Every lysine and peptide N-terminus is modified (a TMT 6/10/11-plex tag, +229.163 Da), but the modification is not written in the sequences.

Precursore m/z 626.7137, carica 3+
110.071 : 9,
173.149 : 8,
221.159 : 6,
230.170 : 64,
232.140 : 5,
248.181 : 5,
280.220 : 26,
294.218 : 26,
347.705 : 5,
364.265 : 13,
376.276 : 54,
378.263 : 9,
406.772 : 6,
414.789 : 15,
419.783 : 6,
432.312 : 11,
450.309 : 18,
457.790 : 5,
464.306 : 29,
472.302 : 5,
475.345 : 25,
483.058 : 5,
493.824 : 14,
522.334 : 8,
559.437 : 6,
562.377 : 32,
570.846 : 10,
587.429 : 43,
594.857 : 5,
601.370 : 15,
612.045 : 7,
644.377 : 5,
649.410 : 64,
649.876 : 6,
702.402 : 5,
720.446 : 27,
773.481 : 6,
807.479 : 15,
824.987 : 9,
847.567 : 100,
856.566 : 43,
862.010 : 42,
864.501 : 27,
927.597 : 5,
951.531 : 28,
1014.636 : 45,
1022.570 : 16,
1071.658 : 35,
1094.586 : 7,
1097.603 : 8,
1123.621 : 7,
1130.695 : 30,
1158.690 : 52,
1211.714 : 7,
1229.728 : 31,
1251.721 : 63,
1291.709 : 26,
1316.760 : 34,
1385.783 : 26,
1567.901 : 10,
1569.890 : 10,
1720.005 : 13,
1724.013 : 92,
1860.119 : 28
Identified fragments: y1 at 376.28, y2 at 475.35, y3 at 562.38, y4 at 649.41, y5 at 720.45, y6 at 807.48, y7 at 864.50, y8 at 951.53, y9 at 1022.57, y10 at 1123.62, y12 at 1291.71, b1 at 587.43, b1^2 at 294.22, b3^2 at 378.26, b4 at 856.57, b5 at 927.60, b5^2 at 464.31, b6 at 1014.64, b7 at 1071.66, b8 at 1158.69, b9 at 1229.73, b10 at 1316.76, b11^2 at 702.40, b4-H2O^2 at 419.78, b8-H2O^2 at 570.85, b9-H2O at 1211.71, b10-H2O^2 at 649.88, b11-H2O at 1385.78, a1 at 559.44, a8 at 1130.70, tag ion at 230.17
Possible sequences:
#1 KPATASGSASSVK, 99%
Calculated monoisotopic mass: 1877.1191 Da | Error: +0.1 ppm | Intensity explained: 59% | Backbone bonds with an ion: 11 of 12 | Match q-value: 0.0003 | Measured neutral mass: 1877.119 Da | Order not fixed by the main ion series: P2-A3

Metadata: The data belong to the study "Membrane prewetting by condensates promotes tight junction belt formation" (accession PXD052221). organism=Canis lupus familiaris. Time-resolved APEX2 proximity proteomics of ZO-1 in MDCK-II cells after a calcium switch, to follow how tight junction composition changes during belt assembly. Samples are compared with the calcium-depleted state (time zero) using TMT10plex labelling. Experimental condition: strain: MDCK-II. Digestion protease: trypsin. Which instrument? Orbitrap Fusion Lumos.